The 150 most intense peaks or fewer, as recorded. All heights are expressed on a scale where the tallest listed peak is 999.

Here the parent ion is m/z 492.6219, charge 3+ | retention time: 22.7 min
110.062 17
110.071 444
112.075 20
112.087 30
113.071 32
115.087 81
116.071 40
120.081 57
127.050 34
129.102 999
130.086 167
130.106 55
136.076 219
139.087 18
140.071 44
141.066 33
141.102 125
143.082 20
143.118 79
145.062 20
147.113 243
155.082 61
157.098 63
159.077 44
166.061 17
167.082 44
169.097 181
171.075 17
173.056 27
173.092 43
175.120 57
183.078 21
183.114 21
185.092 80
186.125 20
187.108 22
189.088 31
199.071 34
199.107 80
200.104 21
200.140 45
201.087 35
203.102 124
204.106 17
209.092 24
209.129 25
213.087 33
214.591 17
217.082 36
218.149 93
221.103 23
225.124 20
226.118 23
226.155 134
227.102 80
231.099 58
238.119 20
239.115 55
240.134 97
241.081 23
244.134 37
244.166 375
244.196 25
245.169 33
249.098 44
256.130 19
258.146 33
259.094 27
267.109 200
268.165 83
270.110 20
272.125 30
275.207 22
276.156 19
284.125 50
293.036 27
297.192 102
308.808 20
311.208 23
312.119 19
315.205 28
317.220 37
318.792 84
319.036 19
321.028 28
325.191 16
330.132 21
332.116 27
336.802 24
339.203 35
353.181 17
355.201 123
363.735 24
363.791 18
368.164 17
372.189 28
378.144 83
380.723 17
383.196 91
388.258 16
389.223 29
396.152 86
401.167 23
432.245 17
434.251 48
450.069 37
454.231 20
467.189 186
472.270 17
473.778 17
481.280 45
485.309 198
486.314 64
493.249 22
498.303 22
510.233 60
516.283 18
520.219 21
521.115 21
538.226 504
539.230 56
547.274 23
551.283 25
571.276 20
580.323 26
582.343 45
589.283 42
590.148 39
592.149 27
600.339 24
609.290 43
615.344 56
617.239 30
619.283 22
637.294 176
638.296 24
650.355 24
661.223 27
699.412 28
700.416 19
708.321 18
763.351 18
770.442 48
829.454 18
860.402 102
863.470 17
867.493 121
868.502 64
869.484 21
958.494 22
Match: KPSPAKPAVDPAVAK
Probability: 0.99
PTMs: none
Chemical formula: C67H114N18O19
Share of listed intensity explained: 29%
Bond coverage: 12 of 14
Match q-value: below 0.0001
Protein match: Cytokine induced apoptosis inhibitor 1 (CIAPIN1, A0A5F9CQX6)
Position in protein: 204-218
Taxon: Oryctolagus cuniculus
Precursor neutral mass: 1474.844 Da
Order not shown by the fragments: K1-P2, P4-A5
Annotated peaks:
y1-H2O+ 129.102
y1+ 147.113
y5+ 485.309
y1-NH3+ 130.086
b2+ 226.155
y9+ 867.493
y2+ 218.149
y5+ 13C 486.314
y9+ 13C 868.502
b3++ 157.098
y1-H2O+ 13C 130.106
y8+ 770.442
y9++ 434.251
y2-H2O+ 200.140
b5+ 481.280
y12++ 582.343
y3+ 317.220
y7+ 699.412
b12++ 580.323
b2-NH3+ 209.129
y6+ 600.339
y10++ 498.303
y7+ 13C 700.416
b8-NH3++ 380.723
y4+ 388.258

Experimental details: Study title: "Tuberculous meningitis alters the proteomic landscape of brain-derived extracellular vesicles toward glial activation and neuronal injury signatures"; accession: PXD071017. The sample derives from Oryctolagus cuniculus. The sample: material: brain-derived extracellular vesicles. Enzyme: trypsin. Run on Orbitrap Exploris 240.